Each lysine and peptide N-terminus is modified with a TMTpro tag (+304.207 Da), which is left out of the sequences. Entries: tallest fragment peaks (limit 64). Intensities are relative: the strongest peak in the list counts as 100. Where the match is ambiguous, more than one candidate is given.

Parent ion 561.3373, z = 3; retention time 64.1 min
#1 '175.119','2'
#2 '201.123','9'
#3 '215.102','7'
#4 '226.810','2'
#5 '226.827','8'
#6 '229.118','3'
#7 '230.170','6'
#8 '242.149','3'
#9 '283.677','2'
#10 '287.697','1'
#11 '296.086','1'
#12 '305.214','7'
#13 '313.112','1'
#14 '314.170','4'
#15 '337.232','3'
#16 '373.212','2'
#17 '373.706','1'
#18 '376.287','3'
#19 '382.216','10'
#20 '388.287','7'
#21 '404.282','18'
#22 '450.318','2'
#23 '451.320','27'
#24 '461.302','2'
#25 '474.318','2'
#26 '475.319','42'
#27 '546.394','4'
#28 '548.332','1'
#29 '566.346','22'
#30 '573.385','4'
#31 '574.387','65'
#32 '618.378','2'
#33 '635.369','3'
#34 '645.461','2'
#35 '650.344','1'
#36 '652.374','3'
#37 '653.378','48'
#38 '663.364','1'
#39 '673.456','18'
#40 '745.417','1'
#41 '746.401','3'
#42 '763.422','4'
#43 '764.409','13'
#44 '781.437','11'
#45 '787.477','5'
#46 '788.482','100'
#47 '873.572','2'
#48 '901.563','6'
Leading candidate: VAVVDIQSDK
How sure: 0.99
Close rivals: none
Modified residues: only the fixed ones | Mass error: -0.4 ppm | Intensity explained: 88% | Bonds covered: 9 of 9 | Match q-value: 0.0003 | Precursor neutral mass: 1680.990 Da | Residues the ladder does not order: none
Explained peaks: 201.12 int(DI-CO) | 215.10 int(VD) | 229.12 int(DI) | 242.15 int(IQ) | 283.68 y2++ | 305.21 whole tag | 314.17 int(VVD) | 376.29 a1 | 382.22 y4-H2O++ | 404.28 b1 | 451.32 y1 | 475.32 b2 | 546.39 a3 | 548.33 y2-H2O | 566.35 y2 | 574.39 b3 | 635.37 y3-H2O | 645.46 a4 | 653.38 y3 | 673.46 b4 | 763.42 y4-H2O | 764.41 y4-NH3 | 781.44 y4 | 788.48 b5 | 873.57 a6 | 901.56 b6

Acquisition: The proteins had been digested by trypsin. Acquisition was done on Orbitrap Fusion Lumos.